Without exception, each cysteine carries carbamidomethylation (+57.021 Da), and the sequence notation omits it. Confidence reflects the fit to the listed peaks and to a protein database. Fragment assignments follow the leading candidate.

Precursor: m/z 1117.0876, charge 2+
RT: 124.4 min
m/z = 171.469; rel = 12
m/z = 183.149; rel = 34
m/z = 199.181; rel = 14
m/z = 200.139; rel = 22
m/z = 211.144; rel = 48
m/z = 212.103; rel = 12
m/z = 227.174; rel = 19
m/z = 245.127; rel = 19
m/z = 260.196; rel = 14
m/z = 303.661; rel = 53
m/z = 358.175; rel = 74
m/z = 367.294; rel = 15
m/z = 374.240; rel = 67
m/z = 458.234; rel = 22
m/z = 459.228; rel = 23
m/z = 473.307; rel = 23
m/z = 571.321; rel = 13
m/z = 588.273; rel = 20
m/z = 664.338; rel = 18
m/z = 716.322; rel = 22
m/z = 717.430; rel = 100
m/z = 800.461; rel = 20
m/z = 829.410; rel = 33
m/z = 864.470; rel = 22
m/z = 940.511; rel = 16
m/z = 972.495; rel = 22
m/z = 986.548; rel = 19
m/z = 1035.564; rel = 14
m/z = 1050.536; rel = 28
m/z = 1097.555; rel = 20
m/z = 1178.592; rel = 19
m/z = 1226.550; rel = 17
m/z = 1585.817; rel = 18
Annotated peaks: 260.196 y2+, 374.240 y3+, 473.307 y4+, 717.430 y6+, 864.470 y7+, 1050.536 y8+, 1178.592 y9+, 227.174 b2+, 800.461 y7-CH4SO+, 986.548 y8-CH4SO+, 199.181 a2+, 459.228 internal-PLM(+15.99)T, 571.321 internal-PFVNI, 588.273 internal-PLM(+15.99)TE, 716.322 internal-PLM(+15.99)TEQ
Rank 1: LLPLM(+15.99)TEQLQWM(+15.99)PFVNIK
Confidence: 0.90
Modifications: oxidation on M5 and oxidation on M12
Molecular formula: C104H165N23O27S2
Precursor error: -3.6 ppm
Matched intensity: 48%
Bond coverage: 8 of 17
Taxon: Homo sapiens
Observed mass: 2232.161 Da

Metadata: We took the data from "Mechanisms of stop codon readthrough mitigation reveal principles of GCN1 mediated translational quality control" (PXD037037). Species listed for the study: Caenorhabditis elegans and Homo sapiens. For digestion, trypsin was used. Instrument and fragmentation method: Q Exactive HF, HCD.